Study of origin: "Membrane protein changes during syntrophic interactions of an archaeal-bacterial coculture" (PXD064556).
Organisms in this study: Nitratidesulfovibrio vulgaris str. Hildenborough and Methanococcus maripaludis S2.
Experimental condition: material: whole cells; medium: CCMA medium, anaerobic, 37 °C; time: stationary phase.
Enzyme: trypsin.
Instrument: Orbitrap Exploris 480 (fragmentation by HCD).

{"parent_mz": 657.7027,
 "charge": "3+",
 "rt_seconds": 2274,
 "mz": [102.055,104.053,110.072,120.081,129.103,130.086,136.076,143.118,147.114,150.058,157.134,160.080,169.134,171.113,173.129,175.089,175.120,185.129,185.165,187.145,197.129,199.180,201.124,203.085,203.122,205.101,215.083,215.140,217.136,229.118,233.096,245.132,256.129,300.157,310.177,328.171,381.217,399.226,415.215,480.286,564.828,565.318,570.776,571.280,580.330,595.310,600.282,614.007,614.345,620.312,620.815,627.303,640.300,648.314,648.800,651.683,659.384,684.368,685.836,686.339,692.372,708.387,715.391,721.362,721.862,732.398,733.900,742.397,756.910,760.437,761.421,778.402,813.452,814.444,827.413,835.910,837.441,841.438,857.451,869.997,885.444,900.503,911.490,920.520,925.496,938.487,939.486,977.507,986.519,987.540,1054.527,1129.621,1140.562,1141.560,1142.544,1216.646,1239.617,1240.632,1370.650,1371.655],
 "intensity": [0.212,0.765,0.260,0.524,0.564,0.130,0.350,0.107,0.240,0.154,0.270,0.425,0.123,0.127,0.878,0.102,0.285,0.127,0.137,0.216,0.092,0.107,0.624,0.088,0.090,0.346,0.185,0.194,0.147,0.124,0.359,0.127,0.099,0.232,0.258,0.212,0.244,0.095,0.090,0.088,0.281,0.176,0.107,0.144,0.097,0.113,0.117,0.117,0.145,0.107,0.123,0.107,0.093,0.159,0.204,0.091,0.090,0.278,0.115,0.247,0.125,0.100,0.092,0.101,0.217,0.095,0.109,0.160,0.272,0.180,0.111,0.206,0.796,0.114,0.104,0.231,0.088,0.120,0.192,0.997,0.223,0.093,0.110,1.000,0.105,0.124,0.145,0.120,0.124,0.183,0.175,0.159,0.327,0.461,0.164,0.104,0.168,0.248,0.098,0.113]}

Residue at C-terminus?
Residue: lysine (K).

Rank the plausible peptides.
MTLIERLEKDYVVAYK (prob. 0.90)

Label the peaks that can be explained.
mz,ion
147.11,y_1
310.18,y_2
381.22,y_3
480.29,y_4
857.45,y_7
614.35,y_10^2+
756.91,y_12^2+
813.45,y_13^2+
870.00,y_14^2+
580.33,y_14^3+
920.52,y_15^2+
233.10,b_2
129.10,y_1-18
130.09,y_1-17
215.08,b_2-18
328.17,b_3-18
205.10,a_2
651.68,prec-18^3+
102.06,Imm-E
104.05,Imm-M
136.08,Imm-Y